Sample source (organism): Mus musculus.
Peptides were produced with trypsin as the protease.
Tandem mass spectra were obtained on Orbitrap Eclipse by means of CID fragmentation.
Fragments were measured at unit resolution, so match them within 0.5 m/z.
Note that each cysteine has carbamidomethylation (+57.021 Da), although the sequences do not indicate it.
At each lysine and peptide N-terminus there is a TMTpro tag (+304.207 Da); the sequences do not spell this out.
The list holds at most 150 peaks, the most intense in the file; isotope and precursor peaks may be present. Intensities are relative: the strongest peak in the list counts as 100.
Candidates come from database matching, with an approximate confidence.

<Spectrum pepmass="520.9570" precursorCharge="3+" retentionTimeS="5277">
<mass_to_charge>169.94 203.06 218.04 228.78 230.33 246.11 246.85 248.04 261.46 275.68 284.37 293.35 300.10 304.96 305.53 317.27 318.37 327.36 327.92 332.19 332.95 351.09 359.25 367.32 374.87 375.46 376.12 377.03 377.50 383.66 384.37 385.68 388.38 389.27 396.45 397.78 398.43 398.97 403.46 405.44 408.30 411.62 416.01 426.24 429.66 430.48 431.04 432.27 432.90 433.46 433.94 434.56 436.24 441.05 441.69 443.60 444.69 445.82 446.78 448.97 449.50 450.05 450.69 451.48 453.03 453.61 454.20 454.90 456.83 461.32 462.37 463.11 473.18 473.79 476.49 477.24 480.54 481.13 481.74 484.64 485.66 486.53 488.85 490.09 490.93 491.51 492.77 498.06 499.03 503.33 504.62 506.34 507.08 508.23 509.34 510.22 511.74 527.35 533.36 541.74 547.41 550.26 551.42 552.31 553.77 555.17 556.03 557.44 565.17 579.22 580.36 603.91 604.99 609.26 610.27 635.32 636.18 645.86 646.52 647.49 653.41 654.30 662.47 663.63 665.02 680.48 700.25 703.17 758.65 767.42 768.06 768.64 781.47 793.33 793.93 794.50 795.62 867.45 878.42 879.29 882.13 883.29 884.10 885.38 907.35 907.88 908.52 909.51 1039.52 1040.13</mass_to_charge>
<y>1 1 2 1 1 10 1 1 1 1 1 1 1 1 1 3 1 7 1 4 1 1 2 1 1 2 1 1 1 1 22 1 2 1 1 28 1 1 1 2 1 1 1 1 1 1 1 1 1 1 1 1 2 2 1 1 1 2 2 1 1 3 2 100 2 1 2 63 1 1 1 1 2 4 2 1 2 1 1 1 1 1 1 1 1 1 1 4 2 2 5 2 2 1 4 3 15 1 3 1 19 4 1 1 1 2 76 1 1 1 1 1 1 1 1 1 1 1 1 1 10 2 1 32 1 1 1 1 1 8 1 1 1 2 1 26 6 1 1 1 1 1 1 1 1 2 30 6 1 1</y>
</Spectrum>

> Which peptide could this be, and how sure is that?
MNLMNMAK
Certainty: 99%
Other contenders: -

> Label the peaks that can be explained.
327.36,y3^2
384.37,y4^2
397.78,b4^2
450.05,y5^2
451.48,y1
454.90,b5^2
511.74,b6-H2O^2 or b6-NH3^2
533.36,b2-NH3
550.26,b2
551.42,b2 13C
556.03,b7^2
653.41,y3
654.30,y3 13C
663.63,b3
767.42,y4
794.50,b4
795.62,b4 13C
908.52,b5
909.51,b5 13C

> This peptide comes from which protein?
Protein RUFY3 (Rufy3, Q9D394), residues 70 to 77 (other genes whose proteins hold it: 1).

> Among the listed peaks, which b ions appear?
b2, b3, b4, b5 and b7.

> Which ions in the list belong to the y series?
y1, y3, y4 and y5.